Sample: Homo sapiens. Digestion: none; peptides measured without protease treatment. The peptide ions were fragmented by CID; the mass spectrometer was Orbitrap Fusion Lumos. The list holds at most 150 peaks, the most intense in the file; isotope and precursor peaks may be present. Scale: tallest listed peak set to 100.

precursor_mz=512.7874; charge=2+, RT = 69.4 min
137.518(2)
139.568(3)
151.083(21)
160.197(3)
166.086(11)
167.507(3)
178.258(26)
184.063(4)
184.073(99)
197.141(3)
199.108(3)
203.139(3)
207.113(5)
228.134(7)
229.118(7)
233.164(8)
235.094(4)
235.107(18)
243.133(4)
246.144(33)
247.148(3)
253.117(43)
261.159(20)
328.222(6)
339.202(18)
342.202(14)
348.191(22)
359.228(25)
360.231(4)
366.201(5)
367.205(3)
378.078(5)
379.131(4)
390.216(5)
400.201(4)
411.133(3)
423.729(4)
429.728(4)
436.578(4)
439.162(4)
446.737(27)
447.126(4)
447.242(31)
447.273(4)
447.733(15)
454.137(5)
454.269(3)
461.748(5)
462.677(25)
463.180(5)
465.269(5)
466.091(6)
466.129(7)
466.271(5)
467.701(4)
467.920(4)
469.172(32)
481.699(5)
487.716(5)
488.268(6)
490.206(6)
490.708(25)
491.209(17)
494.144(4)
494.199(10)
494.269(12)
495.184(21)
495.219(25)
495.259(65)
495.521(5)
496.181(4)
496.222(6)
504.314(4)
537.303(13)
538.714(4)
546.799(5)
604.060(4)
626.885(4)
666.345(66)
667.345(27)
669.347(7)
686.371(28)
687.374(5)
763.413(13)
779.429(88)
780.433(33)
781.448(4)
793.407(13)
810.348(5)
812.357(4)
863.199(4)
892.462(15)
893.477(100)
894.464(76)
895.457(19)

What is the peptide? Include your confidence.
LPQPTEINL
Est. probability: 0.99
Competing matches: n/a

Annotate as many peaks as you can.
y2-H2O 228.134, y2-NH3 229.118, y2 246.144, y2 M+1 247.148, b3 339.202, y3-NH3 342.202, y3 359.228, y3 M+1 360.231, y4 488.268, b5 537.303, b6 666.345, b6 M+1 667.345, y6-NH3 669.347, y6 686.371, y6 M+1 687.374, b7 779.429, b7 M+1 780.433, b8 893.477, y8-NH3 894.464

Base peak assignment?
The peak at m/z 893.477 is b8: the first 8 residues (LPQPTEIN), charge 1+.

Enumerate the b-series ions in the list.
b3, b5, b6, b7 and b8.